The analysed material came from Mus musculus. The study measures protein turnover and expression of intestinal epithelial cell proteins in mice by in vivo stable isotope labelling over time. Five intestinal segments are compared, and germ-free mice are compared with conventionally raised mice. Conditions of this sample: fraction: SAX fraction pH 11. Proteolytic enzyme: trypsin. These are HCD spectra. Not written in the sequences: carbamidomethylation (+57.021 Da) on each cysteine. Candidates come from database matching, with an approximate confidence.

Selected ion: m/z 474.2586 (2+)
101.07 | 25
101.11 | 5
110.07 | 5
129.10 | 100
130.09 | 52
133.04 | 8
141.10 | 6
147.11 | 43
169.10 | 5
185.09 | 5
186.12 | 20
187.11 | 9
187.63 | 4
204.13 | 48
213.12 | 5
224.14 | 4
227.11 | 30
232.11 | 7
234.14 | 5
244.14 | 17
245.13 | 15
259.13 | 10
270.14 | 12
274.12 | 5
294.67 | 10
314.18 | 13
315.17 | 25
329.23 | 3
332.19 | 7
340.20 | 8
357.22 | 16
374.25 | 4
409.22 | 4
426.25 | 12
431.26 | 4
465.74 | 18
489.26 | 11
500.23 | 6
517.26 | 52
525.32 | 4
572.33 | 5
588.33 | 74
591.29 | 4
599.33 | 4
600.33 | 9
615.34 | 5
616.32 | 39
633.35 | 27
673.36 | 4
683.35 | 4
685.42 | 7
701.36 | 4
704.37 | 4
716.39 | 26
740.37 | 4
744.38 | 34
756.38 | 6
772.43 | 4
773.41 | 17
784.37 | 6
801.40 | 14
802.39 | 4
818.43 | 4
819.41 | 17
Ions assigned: {"Q immonium": 101.07, "K immonium": 101.11, "y1-18": 129.10, "y1-17": 130.09, "C(cam) immonium": 133.04, "y1": 147.11, "y2-18": 186.12, "y2-17": 187.11, "y2": 204.13, "b2-17": 227.11, "b2": 244.14, "b4^2+": 259.13, "IC internal": 274.12, "y3-18": 314.18, "y3-17": 315.17, "a3": 329.23, "y3": 332.19, "b3-17": 340.20, "b3": 357.22, "y4": 431.26, "p-17^2+": 465.74, "a4": 489.26, "b4-17": 500.23, "b4": 517.26, "a5": 588.33, "y5": 591.29, "b5": 616.32, "y6": 704.37, "a6": 716.39, "b6": 744.38, "a7": 773.41, "b7-17": 784.37, "b7": 801.40}
Best hit: SRICVQGK
Estimated probability: 0.99
Monoisotopic mass: 946.5018 Da
Error: +0.9 ppm
Matched intensity: 78%
Bonds covered: 6 of 7
Protein match: Unconventional myosin-VI (Myo6, Q64331)
Protein's organism: Mus musculus
Observed mass: 946.503 Da